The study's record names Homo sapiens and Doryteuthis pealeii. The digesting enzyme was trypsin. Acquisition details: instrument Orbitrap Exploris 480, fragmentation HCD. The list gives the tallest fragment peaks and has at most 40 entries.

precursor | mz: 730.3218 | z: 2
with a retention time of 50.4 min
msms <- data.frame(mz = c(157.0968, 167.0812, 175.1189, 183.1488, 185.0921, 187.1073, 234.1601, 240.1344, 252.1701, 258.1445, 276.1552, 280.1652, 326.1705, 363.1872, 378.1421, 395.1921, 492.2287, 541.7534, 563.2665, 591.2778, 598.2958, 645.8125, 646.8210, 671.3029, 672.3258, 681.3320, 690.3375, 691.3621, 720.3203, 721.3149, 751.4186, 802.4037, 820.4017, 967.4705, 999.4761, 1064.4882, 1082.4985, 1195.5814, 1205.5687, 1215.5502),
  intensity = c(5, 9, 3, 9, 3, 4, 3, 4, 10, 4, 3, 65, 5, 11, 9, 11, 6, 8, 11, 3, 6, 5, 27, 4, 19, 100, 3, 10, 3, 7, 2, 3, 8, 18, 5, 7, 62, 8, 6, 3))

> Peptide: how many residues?
12 amino acid residues.

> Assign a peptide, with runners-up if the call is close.
S(ph)PIDFEKAESEK
Confidence: confident, 99%

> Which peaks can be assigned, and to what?
681.3320 → precursor-98(2+)
280.1652 → b3-98
1082.4985 → y9
646.8210 → y11(2+)
967.4705 → y8
395.1921 → b4-98
363.1872 → y3
563.2665 → y5
691.3621 → y6
378.1421 → b3
167.0812 → b2-98
820.4017 → y7
541.7534 → y9(2+)
1195.5814 → y10
1064.4882 → y9-18
721.3149 → precursor-18(2+)
598.2958 → y10(2+)
492.2287 → y4
326.1705 → internal PID
999.4761 → b9-98
671.3029 → b6-98
258.1445 → y2-18
276.1552 → y2
1215.5502 → b11-98

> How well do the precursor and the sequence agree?
The m/z calculates to 730.3213, so the error is +0.7 ppm.

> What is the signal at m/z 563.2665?
The ion at m/z 563.2665 is y5, corresponding to the last 5 residues (AESEK), charge 1+.

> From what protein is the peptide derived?
Neurofilament protein (NF220, Q25388, Doryteuthis pealeii), residues 897 to 908.

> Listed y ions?
y2, y3, y4, y5, y6, y7, y8, y9, y10 and y11.